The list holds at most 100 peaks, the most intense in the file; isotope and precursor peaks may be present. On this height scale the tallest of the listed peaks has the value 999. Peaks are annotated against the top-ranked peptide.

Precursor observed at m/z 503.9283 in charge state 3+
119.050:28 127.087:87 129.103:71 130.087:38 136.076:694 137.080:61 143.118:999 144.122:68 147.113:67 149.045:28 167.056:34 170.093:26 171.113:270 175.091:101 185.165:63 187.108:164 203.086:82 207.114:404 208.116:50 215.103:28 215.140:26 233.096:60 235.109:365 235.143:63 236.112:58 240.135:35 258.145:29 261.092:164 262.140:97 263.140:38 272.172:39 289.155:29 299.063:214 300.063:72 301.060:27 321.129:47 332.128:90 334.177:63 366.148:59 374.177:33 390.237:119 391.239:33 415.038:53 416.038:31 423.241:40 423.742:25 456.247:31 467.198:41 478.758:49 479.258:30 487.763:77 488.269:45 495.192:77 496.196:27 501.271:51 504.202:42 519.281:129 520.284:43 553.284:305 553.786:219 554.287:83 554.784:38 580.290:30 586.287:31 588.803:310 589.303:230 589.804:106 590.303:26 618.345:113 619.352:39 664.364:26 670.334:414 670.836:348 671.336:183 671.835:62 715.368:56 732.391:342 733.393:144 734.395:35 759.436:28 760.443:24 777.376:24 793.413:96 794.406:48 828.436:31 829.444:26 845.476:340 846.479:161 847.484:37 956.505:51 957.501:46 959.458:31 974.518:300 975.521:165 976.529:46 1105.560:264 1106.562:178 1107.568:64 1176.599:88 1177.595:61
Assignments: 129.10 -> y1-H2O, 130.09 -> y1-NH3, 136.08 -> Y immonium, 137.08 -> Y immonium 13C, 143.12 -> a2, 144.12 -> a2 13C, 147.11 -> y1, 171.11 -> b2, 175.09 -> internal-AM-CO, 187.11 -> y3-NH3++, 203.09 -> internal-AM, 207.11 -> internal-YA-CO, 208.12 -> internal-YA-CO 13C, 233.10 -> internal-ME-CO, 235.11 -> internal-YA, 235.14 -> internal-VY-CO, 236.11 -> internal-YA 13C, 240.14 -> internal-EK-H2O, 258.15 -> internal-EK, 261.09 -> internal-ME, 262.14 -> y2, 263.14 -> internal-VY, 332.13 -> internal-AME, 334.18 -> b3, 366.15 -> internal-YAM, 374.18 -> internal-MEI, 390.24 -> y3, 391.24 -> y3 13C, 423.24 -> y7++, 423.74 -> y7++ 13C, 456.25 -> internal-EINV, 478.76 -> y8-H2O++, 479.26 -> y8-H2O++ 13C, 487.76 -> y8++, 488.27 -> y8++ 13C, 495.19 -> internal-YAME, 496.20 -> internal-YAME 13C, 501.27 -> y4-H2O, 519.28 -> y4, 520.28 -> y4 13C, 553.28 -> y9++, 553.79 -> y9++ 13C, 554.29 -> y9++ 13C2, 554.78 -> y9++ 13C3, 580.29 -> y10-NH3++, 588.80 -> y10++, 589.30 -> y10++ 13C, 589.80 -> y10++ 13C2, 590.30 -> y10++ 13C3, 618.35 -> y5, 619.35 -> y5 13C, 670.33 -> y11++, 670.84 -> y11++ 13C, 671.34 -> y11++ 13C2, 671.84 -> y11++ 13C3, 715.37 -> y6-NH3, 732.39 -> y6, 733.39 -> y6 13C, 734.40 -> y6 13C2, 845.48 -> y7, 846.48 -> y7 13C, 847.48 -> y7 13C2, 956.51 -> y8-H2O, 957.50 -> y8-H2O 13C, 974.52 -> y8, 975.52 -> y8 13C, 976.53 -> y8 13C2, 1105.56 -> y9, 1106.56 -> y9 13C, 1107.57 -> y9 13C2, 1176.60 -> y10, 1177.60 -> y10 13C
Match: AVYAMEINVEKDK
Est. probability: 99%
Modifications: none | Molecular formula: C66H108N16O22S | Monoisotopic mass: 1508.7545 Da | Explained intensity: 89% | Cleavages seen: 11 of 12 | Order taken from the database: A1-V2

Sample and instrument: Material from Homo sapiens was analysed. Tandem mass spectra were obtained by HCD.